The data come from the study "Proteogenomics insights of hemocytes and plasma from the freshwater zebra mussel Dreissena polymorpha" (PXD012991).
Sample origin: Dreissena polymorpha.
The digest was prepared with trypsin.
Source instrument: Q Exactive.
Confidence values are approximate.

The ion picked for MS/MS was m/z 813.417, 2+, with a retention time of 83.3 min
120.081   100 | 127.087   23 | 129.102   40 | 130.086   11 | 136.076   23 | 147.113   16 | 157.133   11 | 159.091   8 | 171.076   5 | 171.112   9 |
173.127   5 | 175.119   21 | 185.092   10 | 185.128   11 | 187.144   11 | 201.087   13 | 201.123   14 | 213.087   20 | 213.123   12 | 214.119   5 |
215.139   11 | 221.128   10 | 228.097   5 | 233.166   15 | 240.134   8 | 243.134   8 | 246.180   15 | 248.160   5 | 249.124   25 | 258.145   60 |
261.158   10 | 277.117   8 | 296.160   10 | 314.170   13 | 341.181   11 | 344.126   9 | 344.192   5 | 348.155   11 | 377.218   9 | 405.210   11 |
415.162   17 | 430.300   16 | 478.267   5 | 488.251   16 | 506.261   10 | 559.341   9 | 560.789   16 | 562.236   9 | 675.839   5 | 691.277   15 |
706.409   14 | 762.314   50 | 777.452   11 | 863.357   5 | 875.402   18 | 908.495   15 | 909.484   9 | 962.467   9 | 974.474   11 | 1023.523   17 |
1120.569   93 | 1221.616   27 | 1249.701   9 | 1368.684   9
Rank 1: SGLFTPDMAFEAIVK (prob. 99%)
PTMs: none
Molecular formula: C75H116N16O22S
Share of listed intensity explained: 73%
Source protein: dynamin GTPase (DPMN_149681, A0A9D4J4X5)
Order taken from the database: S1-L3, A12-I13
Peak identities: 120.081 -> Imm-F | 129.102 -> y1-H2O | 130.086 -> y1-NH3 | 147.113 -> y1 | 157.133 -> internal AI-CO | 171.112 -> internal GL | 185.092 -> internal PD-CO | 185.128 -> internal AI | 201.087 -> internal EA | 213.087 -> internal PD | 221.128 -> internal FT-CO | 233.166 -> internal LF-CO | 240.134 -> b3-H2O | 246.180 -> y2 | 249.124 -> internal FT | 258.145 -> b3 | 261.158 -> internal LF | 277.117 -> internal FE | 296.160 -> internal EAI-H2O | 314.170 -> internal EAI | 344.126 -> internal PDM | 348.155 -> internal AFE | 377.218 -> a4 | 405.210 -> b4 | 415.162 -> internal PDMA | 430.300 -> y4 | 478.267 -> a5 | 488.251 -> b5-H2O | 506.261 -> b5 | 559.341 -> y5 | 560.789 -> y10^2 | 562.236 -> internal PDMAF | 675.839 -> y12-H2O^2 | 691.277 -> internal PDMAFE | 706.409 -> y6 | 777.452 -> y7 | 908.495 -> y8 | 1023.523 -> y9 | 1120.569 -> y10 | 1221.616 -> y11 | 1368.684 -> y12